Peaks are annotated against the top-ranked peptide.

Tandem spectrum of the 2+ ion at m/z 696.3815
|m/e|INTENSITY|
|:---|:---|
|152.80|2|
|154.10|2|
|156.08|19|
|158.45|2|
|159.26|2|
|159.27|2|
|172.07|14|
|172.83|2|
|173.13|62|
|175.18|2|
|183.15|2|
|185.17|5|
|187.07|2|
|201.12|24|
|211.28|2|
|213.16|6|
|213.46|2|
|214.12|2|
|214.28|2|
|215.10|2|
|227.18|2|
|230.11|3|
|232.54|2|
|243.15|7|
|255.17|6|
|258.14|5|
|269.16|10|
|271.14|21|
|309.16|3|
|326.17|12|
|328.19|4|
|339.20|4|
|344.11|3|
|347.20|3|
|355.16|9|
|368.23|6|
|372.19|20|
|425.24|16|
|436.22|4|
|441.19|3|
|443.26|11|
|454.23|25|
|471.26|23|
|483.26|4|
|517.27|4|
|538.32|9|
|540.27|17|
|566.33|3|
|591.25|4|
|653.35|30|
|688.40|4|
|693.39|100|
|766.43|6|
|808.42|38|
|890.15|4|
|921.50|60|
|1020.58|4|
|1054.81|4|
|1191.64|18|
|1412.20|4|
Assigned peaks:
y1 156.08
y2 269.16
y3 368.23
y4 483.26
y6 693.39
y6^2 347.20
y7 808.42
y8 921.50
y9 1020.58
y11 1191.64
b2 201.12
b3 258.14
b4 372.19
b5 471.26
b4-NH3 355.16
b5-NH3 454.23
b6-H2O 566.33
a2 173.13
a5 443.26
internal GN 172.07
internal VI-CO 185.17
internal VI 213.16
internal NV 214.12
internal DV 215.10
internal GNV 271.14
internal IDP 326.17
internal VID 328.19
internal VIDP 425.24
internal DPLD 441.19
internal PLDVI 538.32
Likeliest peptide: SLGNVIDPLDVIH (confidence 0.99)
Modified residues: none; Elemental formula: C62H102N16O20; Error: +2.0 ppm; Share of listed intensity explained: 80%; Cleavages seen: 10 of 12; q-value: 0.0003; Source protein: Valine--tRNA ligase (Vars1, Q9Z1Q9); Precursor neutral mass: 1390.748 Da; Order taken from the database: S1-L2, P8-L9

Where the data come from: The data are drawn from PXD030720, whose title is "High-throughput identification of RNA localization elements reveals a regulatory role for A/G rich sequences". The sample derives from Mus musculus. Sample details: material: RNA pull-down eluate from differentiated neuronal cell lysate; extract: desthiobiotinylated RNA affinity purification. The peptides come from proteins digested with trypsin. Data acquired on Q Exactive HF. The software merged each recognised isotope cluster into one peak at charge 1.